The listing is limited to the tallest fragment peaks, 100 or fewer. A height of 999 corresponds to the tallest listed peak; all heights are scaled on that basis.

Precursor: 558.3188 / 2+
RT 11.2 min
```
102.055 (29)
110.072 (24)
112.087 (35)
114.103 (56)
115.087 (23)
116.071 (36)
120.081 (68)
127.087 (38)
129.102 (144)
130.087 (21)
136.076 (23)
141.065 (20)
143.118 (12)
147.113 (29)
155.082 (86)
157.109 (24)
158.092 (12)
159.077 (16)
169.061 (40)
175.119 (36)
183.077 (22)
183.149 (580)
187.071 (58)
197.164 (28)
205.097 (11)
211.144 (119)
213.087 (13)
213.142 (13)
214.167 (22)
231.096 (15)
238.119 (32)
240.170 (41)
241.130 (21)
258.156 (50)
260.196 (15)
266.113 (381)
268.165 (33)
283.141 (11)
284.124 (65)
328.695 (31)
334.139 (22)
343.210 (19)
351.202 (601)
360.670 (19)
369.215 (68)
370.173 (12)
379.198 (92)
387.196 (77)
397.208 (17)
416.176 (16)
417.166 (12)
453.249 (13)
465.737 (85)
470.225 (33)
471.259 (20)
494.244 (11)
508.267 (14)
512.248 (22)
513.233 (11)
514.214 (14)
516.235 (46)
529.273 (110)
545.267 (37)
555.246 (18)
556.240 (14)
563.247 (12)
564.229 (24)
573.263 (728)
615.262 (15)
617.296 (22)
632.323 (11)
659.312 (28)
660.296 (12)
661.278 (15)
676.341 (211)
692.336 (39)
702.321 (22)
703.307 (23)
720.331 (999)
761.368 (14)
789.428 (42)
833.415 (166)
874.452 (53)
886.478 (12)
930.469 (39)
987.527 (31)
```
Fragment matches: [(129.102, "y1-18"), (874.452, "y7"), (987.527, "y8"), (147.113, "y1"), (102.055, "E immonium"), (130.087, "y1-17"), (260.196, "y2"), (761.368, "y6"), (632.323, "y5")]
Sequence: KILEENELK [90%]
Mods: none
Molecular formula: C49H86N12O17
Monoisotopic mass: 1114.6234 Da
Precursor error: -0.3 ppm
Bonds covered: 6 of 8
Protein: RNA polymerase-associated protein CTR9 (CTR9, P89105)
Location: 915-923
Observed mass: 1114.623 Da
Stretches of unproven order: E5-E7

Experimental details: Taxon: Saccharomyces cerevisiae. Proteolysis was carried out with trypsin. MS instrument: Q Exactive HF | fragmentation: HCD.